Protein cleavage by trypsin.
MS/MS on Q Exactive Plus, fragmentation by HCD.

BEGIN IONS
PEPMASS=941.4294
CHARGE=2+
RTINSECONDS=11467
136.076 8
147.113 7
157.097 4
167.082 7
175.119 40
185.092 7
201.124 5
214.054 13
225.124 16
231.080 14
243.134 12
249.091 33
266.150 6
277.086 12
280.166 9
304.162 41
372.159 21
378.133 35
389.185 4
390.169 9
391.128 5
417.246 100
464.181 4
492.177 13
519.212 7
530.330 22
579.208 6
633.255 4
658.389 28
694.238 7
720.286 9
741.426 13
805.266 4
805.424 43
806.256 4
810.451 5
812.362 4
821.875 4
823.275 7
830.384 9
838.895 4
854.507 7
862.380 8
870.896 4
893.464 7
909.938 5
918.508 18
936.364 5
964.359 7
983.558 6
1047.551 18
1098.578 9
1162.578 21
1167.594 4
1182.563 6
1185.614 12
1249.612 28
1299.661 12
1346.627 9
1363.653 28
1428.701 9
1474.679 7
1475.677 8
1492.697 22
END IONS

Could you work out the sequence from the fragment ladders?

Precursor record: m/z 941.4294 | charge 2+ | neutral mass 1880.844 Da.

y fragments, read from the C-terminus, starting with one water and one proton (19.018):
y1 175.119: +156.101 = R
y2 304.162: +129.043 = E
y3 417.246: +113.084 = L/I
y4 530.330: +113.084 = L/I
y5 658.389: +128.059 = Q
y6 805.424: +147.035 = M(+15.99)
y7 918.508: +113.084 = L/I
y8 1047.551: +129.043 = E
y9 1162.578: +115.027 = D
y10 1249.612: +87.034 = S
y11 1363.653: +114.041 = N
y12 1492.697: +129.044 = E
The gap from the last y ion to the whole peptide (MH+) is 389.15, which corresponds to a gap, left open

b-ion ladder, read starting at the N-terminus, from a single proton (1.007):
b2 243.134: +242.127 = a gap, perhaps E + L/I, or K + N
b3 390.169: +147.035 = M(+15.99)
b4 519.212: +129.043 = E
b5 633.255: +114.043 = N
b6 720.286: +87.031 = S
b8 964.359: +244.073 = a gap, perhaps D + E, or M(+15.99) + P

Partial sequence: [242.127 Da]M(ox)ENSDELM(ox)QLLER. L is written for L/I.

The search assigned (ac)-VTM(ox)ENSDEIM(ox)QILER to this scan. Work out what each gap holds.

242.127: (ac)-VT, 242.127 by calculation
Total: 1880.850 Da calculated, 1880.844 Da from the precursor.

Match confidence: very strong
Peak annotations:
175.119  y(1)
304.162  y(2)
417.246  y(3)
530.330  y(4)
658.389  y(5)
805.424  y(6)
918.508  y(7)
1047.551  y(8)
1162.578  y(9)
1249.612  y(10)
1363.653  y(11)
1492.697  y(12)
870.896  y(14) 2+
243.134  b(2)
390.169  b(3)
519.212  b(4)
633.255  b(5)
720.286  b(6)
964.359  b(8)
741.426  y(6)-CH4SO
854.507  y(7)-CH4SO
983.558  y(8)-CH4SO
1098.578  y(9)-CH4SO
1185.614  y(10)-CH4SO
1299.661  y(11)-CH4SO
1346.627  y(11)-NH3
1428.701  y(12)-CH4SO
1474.679  y(12)-H2O
1475.677  y(12)-NH3
838.895  y(14)-CH4SO 2+
862.380  y(14)-NH3 2+
225.124  b(2)-H2O
372.159  b(3)-H2O
936.364  a(8)
231.080  int. TM(ox)-H2O
249.091  int. TM(ox)
277.086  int. M(ox)E
378.133  int. TM(ox)E
389.185  int. IM(ox)Q
391.128  int. M(ox)EN
492.177  int. TM(ox)EN